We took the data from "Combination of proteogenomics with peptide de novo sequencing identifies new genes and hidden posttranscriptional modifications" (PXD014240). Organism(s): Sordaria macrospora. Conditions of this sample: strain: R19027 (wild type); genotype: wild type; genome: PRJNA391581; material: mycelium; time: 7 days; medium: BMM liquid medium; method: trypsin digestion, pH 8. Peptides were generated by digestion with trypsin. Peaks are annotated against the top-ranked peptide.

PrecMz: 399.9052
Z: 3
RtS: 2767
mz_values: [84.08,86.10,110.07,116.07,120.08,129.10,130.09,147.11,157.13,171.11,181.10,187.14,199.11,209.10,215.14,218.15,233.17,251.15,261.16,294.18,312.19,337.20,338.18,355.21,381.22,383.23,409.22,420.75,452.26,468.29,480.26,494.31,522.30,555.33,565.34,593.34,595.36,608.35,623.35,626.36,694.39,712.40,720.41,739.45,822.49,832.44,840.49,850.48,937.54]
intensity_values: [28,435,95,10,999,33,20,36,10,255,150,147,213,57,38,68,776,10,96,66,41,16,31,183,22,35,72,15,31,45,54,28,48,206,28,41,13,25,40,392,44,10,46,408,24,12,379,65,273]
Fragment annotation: 84.08 [imm K-NH3], 86.10 [imm L/I], 110.07 [imm H], 120.08 [imm F], 129.10 [y(1)-H2O], 130.09 [y(1)-NH3], 147.11 [y(1)], 171.11 [internal PT-CO], 181.10 [internal PT-H2O], 187.14 [internal TL-CO], 199.11 [internal PT], 209.10 [internal HA], 215.14 [internal TL], 218.15 [y(2)], 233.17 [a(2)], 251.15 [internal LH], 261.16 [b(2)], 294.18 [internal LPT-H2O], 312.19 [internal LPT], 337.20 [y(3)-H2O], 338.18 [y(3)-NH3], 355.21 [y(3)], 383.23 [internal PTLA], 409.22 [internal ASLH], 420.75 [y(8)²⁺], 468.29 [y(4)], 555.33 [y(5)], 608.35 [y(6)-H2O], 626.36 [y(6)], 712.40 [b(7)-H2O], 739.45 [y(7)], 822.49 [y(8)-H2O], 840.49 [y(8)], 937.54 [y(9)]
First choice: FLPTLASLHAK
Assignment confidence: high
Mods: none
Elemental formula: C57H92N14O14
Precursor error: +1.7 ppm
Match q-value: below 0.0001
From protein: dihydroorotase (SMACR_05564, A0A8S8ZXF4)
Location: 159-169
Organism: Sordaria macrospora
Residues whose order the peaks leave open: F1-L2